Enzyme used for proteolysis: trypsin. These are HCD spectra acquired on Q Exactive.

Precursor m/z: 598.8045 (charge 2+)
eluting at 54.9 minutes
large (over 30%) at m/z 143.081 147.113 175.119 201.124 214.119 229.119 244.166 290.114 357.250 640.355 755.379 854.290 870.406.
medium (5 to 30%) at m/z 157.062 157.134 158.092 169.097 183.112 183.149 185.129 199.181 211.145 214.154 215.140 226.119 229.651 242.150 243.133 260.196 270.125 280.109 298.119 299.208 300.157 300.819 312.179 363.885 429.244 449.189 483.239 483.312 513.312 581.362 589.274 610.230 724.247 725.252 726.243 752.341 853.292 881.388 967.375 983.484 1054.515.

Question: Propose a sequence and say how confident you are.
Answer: AAALDDGSALHR 99%

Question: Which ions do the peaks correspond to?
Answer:
175.119 y1
312.179 y2
640.355 y6
755.379 y7
870.406 y8
983.484 y9
143.081 b2
214.119 b3
158.092 y1-NH3
483.239 y9-H2O++
300.157 internal-ALD

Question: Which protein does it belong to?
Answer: Thymidine phosphorylase (Tymp, Q5FVR2), residues 324 to 335.

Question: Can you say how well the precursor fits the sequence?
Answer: From the calculated m/z, 598.8046, an error of -0.1 ppm follows.